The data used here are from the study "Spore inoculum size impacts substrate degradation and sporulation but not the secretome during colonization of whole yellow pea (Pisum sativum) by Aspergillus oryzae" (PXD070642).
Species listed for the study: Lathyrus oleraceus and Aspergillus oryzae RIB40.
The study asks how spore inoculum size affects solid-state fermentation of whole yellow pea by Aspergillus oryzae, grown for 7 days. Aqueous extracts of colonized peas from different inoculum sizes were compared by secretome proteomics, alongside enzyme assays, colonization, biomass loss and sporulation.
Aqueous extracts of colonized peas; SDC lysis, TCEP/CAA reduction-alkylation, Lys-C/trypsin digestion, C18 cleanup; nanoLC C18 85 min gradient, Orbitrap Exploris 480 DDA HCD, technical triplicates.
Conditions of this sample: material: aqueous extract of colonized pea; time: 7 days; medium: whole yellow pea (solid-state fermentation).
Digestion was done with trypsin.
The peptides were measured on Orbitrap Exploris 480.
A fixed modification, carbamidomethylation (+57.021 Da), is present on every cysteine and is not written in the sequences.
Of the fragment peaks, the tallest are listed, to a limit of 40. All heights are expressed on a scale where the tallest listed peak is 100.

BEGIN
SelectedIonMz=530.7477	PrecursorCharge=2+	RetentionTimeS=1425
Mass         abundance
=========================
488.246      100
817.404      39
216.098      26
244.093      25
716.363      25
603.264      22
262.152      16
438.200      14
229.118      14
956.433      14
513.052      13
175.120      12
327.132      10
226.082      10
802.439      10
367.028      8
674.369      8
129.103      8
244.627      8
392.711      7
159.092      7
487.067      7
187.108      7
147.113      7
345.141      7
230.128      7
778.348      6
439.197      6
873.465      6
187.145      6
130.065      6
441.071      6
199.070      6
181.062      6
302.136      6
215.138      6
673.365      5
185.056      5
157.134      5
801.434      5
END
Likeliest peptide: NETLDPESR, 0.99
PTMs: none
Chemical formula: C42H69N13O19
Mass error: -2.3 ppm
Intensity explained: 65%
Cleavages seen: 6 of 8
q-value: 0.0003
Protein match: DNA, SC005 (AO090005000457, Q2USE5)
Protein positions: 120-128
Organism: Aspergillus oryzae
Stretches of unproven order: N1-E2, P6-E7
Fragment matches: 175.12 = y1 | 262.15 = y2 | 488.25 = y4 | 244.63 = y4^2 | 603.26 = y5 | 302.14 = y5^2 | 716.36 = y6 | 817.40 = y7 | 244.09 = b2 | 345.14 = b3 | 226.08 = b2-H2O | 327.13 = b3-H2O | 216.10 = a2 | 187.15 = internal-TL-CO | 215.14 = internal-TL | 229.12 = internal-LD